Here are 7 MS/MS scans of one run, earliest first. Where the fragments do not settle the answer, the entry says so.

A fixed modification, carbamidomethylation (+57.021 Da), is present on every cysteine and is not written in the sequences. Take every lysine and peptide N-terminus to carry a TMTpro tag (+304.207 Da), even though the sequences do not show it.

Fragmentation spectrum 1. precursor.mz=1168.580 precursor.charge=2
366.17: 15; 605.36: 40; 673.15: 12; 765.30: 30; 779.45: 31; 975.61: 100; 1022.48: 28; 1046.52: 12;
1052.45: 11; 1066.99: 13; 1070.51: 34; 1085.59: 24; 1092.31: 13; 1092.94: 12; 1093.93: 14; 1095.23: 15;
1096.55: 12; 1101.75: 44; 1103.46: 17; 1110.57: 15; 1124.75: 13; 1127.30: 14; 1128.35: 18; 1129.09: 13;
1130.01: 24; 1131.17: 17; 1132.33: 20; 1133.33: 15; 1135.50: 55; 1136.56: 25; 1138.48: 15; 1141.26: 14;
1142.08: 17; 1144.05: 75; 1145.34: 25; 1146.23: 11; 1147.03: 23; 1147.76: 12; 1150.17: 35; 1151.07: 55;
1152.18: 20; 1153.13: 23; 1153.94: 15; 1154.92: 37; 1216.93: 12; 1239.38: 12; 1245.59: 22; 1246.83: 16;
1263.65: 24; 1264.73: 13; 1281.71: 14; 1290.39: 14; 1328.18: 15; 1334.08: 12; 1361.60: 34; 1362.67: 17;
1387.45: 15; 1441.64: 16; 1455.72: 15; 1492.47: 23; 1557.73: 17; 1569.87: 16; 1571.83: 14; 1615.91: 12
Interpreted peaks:
| m/z | ion |
|---|---|
| 605.36 | y3 |
| 765.30 | b4 |
| 779.45 | y5 |
| 975.61 | y7 |
| 1022.48 | b7-H3PO4 |
| 1046.52 | y8 |
| 1085.59 | y9-H2O |
| 1135.50 | b8-H3PO4 |
| 1136.56 | b8-H3PO4 isotope |
| 1263.65 | b10-H3PO4 |
| 1264.73 | b10-H3PO4 isotope |
| 1290.39 | b9 |
| 1361.60 | b10 |
| 1362.67 | b10 isotope |
| 1557.73 | b12 |
| 1571.83 | y13 |
Best candidate: DTEDTSS[Phospho]LGAPVSSPGK 40% or DTEDTS[Phospho]SLGAPVSSPGK 25% or DTEDT[Phospho]SSLGAPVSSPGK 20%
Source protein: Solute carrier family 52, riboflavin transporter, member 3 (Slc52a3, Q9D6X5)

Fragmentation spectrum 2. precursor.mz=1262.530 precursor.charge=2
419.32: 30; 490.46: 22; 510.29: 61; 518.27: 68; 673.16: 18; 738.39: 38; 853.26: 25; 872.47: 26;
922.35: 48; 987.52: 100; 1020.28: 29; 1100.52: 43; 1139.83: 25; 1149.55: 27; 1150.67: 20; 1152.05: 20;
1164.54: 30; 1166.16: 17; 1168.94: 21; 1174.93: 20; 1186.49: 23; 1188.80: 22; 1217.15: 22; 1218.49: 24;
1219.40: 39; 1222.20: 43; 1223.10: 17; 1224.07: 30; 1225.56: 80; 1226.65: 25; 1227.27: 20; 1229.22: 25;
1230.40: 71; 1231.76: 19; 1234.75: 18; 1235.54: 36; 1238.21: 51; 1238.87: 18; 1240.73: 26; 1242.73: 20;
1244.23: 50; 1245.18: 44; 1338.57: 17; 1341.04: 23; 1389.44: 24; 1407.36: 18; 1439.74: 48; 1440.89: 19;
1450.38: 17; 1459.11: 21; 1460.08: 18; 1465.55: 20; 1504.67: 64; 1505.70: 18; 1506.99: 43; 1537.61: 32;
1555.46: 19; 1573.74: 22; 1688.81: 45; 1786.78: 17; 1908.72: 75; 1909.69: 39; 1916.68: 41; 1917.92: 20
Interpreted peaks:
| m/z | ion |
|---|---|
| 419.32 | b1 |
| 490.46 | a2 |
| 510.29 | y4 |
| 518.27 | b2 |
| 738.39 | y6 |
| 853.26 | y7 |
| 872.47 | b5 |
| 922.35 | y8-H3PO4 |
| 987.52 | b6 |
| 1020.28 | y8 |
| 1100.52 | b7 |
| 1242.73 | b8-H2O |
| 1407.36 | y11-NH3 |
| 1439.74 | y12-H3PO4 |
| 1440.89 | y12-H3PO4 isotope |
| 1504.67 | b10 |
| 1505.70 | b10 isotope |
| 1537.61 | y12 |
| 1573.74 | b11-H3PO4 |
| 1688.81 | b12-H3PO4 |
| 1786.78 | b12 |
| 1908.72 | y16-H3PO4 |
| 1909.69 | y15 |
Best candidate: NVPQEDICEDS[Phospho]DIDGDYR 99%
PTMs: phosphorylation on S11
Theoretical neutral mass: 2523.0433 Da
Source protein: Importin subunit alpha-3 (Kpna4, O35343)

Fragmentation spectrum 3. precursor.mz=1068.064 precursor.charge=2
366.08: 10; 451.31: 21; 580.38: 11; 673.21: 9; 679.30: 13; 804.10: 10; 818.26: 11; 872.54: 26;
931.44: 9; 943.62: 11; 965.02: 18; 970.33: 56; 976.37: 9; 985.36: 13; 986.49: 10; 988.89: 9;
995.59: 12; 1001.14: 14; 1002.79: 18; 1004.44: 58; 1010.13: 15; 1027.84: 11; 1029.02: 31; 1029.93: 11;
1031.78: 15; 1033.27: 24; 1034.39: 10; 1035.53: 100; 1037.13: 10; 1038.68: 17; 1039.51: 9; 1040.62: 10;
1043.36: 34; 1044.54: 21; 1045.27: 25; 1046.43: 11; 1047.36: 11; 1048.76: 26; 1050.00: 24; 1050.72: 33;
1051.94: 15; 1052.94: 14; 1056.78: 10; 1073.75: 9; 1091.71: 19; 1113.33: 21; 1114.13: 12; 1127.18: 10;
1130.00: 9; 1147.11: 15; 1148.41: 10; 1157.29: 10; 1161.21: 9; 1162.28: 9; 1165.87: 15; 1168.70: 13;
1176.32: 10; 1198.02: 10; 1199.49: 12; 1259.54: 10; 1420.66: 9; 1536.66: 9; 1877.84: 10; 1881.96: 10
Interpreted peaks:
| m/z | ion |
|---|---|
| 451.31 | y1 |
| 580.38 | y2 |
| 679.30 | y3 |
| 931.44 | b5 |
| 1004.44 | y6 |
| 1091.71 | y7 |
| 1259.54 | b9-H3PO4 |
| 1420.66 | y10 |
Best candidate: RSS[Phospho]SELSPEVVEK 45% or RS[Phospho]SSELSPEVVEK 40% or RSSS[Phospho]ELSPEVVEK 10%
Source protein: Serine/arginine repetitive matrix protein 2 (Srrm2, Q8BTI8)

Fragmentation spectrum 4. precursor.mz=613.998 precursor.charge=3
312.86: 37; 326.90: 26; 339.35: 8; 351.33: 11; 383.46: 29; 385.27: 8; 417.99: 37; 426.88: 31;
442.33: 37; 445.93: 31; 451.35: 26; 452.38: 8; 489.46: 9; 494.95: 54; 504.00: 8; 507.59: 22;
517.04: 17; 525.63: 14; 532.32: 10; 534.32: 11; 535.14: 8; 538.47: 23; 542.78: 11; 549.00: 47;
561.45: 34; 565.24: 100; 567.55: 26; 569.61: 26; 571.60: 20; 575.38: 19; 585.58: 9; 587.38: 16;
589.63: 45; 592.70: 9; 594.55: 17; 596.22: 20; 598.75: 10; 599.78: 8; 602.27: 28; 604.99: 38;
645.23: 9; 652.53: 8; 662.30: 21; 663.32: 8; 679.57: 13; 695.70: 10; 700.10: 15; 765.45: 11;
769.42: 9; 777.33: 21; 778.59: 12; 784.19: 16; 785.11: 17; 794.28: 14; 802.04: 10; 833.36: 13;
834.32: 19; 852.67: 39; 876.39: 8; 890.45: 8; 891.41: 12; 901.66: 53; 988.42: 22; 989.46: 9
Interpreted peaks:
| m/z | ion |
|---|---|
| 326.90 | b3 2+ |
| 383.46 | b4 2+ |
| 385.27 | y3 |
| 417.99 | y7 2+ |
| 426.88 | b5 2+ |
| 442.33 | b1 |
| 445.93 | y9-H3PO4 2+ or y8 2+ |
| 489.46 | y10-H3PO4 2+ |
| 494.95 | y9 2+ |
| 504.00 | b7 2+ |
| 532.32 | b8 2+ |
| 538.47 | y10 2+ |
| 645.23 | b10 2+ |
| 652.53 | b3 |
| 662.30 | y5-H2O |
| 679.57 | b11-H3PO4 2+ or y6-H3PO4 |
| 700.10 | y13 2+ |
| 765.45 | b4 |
| 777.33 | y6 |
| 833.36 | b13 2+ |
| 834.32 | y7 |
| 852.67 | b5 |
| 890.45 | y9-H3PO4 |
| 891.41 | y8 |
| 988.42 | y9 |
| 989.46 | y9 isotope |
Best candidate: HPLLSPGGPQS[Phospho]PLR 99%
PTMs: phosphorylation on S11
Theoretical neutral mass: 1838.9729 Da
Source protein: Calmodulin-regulated spectrin-associated protein 3 (Camsap3, Q80VC9)

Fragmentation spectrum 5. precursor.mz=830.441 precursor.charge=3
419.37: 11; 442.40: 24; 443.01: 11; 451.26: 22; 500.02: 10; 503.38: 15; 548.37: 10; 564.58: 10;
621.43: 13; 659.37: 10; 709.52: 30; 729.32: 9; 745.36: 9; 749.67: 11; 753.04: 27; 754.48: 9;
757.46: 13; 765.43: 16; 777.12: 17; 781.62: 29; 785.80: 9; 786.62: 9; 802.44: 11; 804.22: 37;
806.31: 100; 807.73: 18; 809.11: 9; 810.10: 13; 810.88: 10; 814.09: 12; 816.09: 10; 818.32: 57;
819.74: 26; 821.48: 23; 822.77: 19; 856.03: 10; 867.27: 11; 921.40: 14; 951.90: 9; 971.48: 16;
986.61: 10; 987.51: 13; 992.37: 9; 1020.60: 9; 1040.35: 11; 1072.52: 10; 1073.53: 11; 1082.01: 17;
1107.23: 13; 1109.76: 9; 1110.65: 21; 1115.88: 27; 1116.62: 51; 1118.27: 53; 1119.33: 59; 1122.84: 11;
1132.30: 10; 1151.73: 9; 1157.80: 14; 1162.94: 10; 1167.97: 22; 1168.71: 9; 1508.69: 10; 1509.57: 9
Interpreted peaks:
| m/z | ion |
|---|---|
| 419.37 | b1 |
| 442.40 | y2 2+ |
| 451.26 | y1 |
| 500.02 | y3 2+ or y7 3+ |
| 564.58 | y4 2+ |
| 749.67 | y7 2+ |
| 804.22 | b11 2+ |
| 992.37 | b6 |
| 1109.76 | y4-H2O |
| 1110.65 | y4-NH3 |
| 1508.69 | b11-H3PO4 |
| 1509.57 | b11-H3PO4 isotope |
Best candidate: NAS[Phospho]TSFQELEDKK 40% or NASTS[Phospho]FQELEDKK 30% or NAST[Phospho]SFQELEDKK 15%
Source protein: DnaJ homolog subfamily C member 2 (Dnajc2, P54103)

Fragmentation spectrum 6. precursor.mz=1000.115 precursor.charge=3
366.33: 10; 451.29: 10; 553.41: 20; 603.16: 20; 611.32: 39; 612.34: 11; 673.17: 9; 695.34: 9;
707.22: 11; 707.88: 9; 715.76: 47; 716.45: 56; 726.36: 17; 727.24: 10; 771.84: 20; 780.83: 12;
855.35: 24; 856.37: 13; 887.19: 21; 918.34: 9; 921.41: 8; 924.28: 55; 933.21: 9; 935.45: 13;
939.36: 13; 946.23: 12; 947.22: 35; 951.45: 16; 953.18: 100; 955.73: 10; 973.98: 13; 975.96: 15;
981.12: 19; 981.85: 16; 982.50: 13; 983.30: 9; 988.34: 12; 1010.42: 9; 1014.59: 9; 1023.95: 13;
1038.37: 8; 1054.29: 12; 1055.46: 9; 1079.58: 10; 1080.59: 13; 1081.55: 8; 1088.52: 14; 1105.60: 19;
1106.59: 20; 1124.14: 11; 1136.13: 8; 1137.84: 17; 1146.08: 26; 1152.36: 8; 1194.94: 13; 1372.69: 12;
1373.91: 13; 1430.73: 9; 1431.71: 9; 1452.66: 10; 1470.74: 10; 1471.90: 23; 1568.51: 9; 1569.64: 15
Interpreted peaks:
| m/z | ion |
|---|---|
| 451.29 | y1 |
| 553.41 | y6 2+ |
| 611.32 | y2 |
| 612.34 | y2 isotope |
| 695.34 | b4-H3PO4 |
| 715.76 | y9 2+ |
| 726.36 | y3 |
| 727.24 | y3 isotope |
| 780.83 | y10 2+ |
| 855.35 | y4 |
| 856.37 | y4 isotope |
| 924.28 | y12 2+ |
| 939.36 | b6-H3PO4 |
| 947.22 | b13 2+ |
| 951.45 | y5-NH3 |
| 981.85 | y13 2+ |
| 1105.60 | y6 |
| 1152.36 | b7 |
| 1194.94 | b17 2+ |
| 1430.73 | y9 |
| 1431.71 | y9 isotope |
| 1568.51 | b10 |
Best candidate: GYTS[Phospho]EDDTWEPEVHLEDCK 75% or GYT[Phospho]SEDDTWEPEVHLEDCK 20%
Source protein: M-phase phosphoprotein 8 (Mphosph8, Q3TYA6)

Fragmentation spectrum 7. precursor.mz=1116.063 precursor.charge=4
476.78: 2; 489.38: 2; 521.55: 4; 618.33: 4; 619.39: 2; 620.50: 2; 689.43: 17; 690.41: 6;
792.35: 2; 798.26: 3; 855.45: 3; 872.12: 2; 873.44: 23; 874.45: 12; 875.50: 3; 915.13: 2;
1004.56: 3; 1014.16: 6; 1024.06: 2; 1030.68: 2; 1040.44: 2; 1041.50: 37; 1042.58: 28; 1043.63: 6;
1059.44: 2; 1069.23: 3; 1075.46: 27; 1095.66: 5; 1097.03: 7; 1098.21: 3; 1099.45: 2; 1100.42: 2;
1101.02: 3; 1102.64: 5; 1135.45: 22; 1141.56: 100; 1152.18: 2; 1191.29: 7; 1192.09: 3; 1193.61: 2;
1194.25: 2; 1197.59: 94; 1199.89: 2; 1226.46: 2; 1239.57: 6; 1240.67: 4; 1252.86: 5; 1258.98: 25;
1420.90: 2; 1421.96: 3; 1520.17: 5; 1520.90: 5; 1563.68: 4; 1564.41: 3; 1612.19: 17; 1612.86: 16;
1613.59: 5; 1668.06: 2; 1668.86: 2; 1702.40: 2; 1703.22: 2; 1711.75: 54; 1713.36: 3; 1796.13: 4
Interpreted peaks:
| m/z | ion |
|---|---|
| 489.38 | b2 |
| 618.33 | b3 |
| 619.39 | b3 isotope |
| 689.43 | b4 |
| 690.41 | b4 isotope |
| 855.45 | b6-H2O |
| 873.44 | b6 |
| 874.45 | b6 isotope |
| 1004.56 | y8 |
| 1041.50 | b8 |
| 1042.58 | b8 isotope |
| 1197.59 | b21 2+ |
| 1239.57 | b10 |
| 1240.67 | b10 isotope |
| 1420.90 | y25 2+ |
| 1520.90 | b13 |
| 1612.19 | y29 2+ |
| 1613.59 | y30-H3PO4 2+ |
Best candidate: LAEAPSPAPTPSPTPLEDFGLQTSASPGRLS[Phospho]PDFVEELR 55% or LAEAPSPAPTPSPTPLEDFGLQTSAS[Phospho]PGRLSPDFVEELR 25%

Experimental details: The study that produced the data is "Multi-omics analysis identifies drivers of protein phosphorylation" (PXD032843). Sample source (organism): Mus musculus. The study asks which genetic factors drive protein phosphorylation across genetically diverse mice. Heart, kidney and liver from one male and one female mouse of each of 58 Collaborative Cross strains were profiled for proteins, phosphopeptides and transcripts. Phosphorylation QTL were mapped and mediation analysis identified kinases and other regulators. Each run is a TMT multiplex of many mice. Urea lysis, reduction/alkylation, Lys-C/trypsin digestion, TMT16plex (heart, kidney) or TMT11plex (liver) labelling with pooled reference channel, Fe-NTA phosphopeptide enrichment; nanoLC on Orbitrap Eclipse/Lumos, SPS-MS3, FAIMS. Experimental condition: strain: Collaborative Cross strains (mixed in multiplex); material: kidney; treatment: fasted 6 hours; extract: Fe-NTA phosphopeptide enrichment; multiplexed samples: male and female mice of 58 Collaborative Cross strains plus pooled reference. Protease used: trypsin. Fragmentation was done with CID. Expect fragment mass errors of up to 0.5 m/z.